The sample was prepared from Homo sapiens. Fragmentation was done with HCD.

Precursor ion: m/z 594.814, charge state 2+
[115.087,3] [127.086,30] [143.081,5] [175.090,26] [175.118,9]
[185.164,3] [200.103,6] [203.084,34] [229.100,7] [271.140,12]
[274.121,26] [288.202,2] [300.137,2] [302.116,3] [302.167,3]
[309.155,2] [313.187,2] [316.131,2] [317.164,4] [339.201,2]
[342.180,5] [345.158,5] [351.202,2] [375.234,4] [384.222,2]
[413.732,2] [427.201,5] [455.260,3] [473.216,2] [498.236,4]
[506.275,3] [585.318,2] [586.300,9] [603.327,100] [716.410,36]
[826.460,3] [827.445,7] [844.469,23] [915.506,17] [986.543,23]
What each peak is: {"y1 +R": 175.12, "y2 +I": 288.20, "y3 +S": 375.23, "y4 +M": 506.28, "y5 +P": 603.33, "y5^2+": 302.17, "y6 +L": 716.41, "y7 +Q": 844.47, "y8 +A": 915.51, "y9 +A": 986.54, "b2 +AM": 203.08, "b3 +A": 274.12, "b4 +A": 345.16, "b5 +Q": 473.22, "b6 +L": 586.30, "y5-H2O": 585.32, "y7-H2O": 826.46, "y7-NH3": 827.45, "y7-H2O^2+": 413.73, "a2": 175.09, "a4": 317.16, "internal-AA-CO": 115.09, "internal-AA": 143.08, "internal-AQ": 200.10, "internal-PM": 229.10, "internal-AAQ": 271.14, "internal-AQL": 313.19, "internal-PMS": 316.13, "internal-QLP": 339.20, "internal-AAQL": 384.22}
ID: AMAAQLPMSIR - confident, 99%
Calculated monoisotopic mass: 1187.6155 Da; Explained intensity: 87%; Cleavages seen: 9 of 10; Measured neutral mass: 1187.613 Da; Stretches of unproven order: A1-M2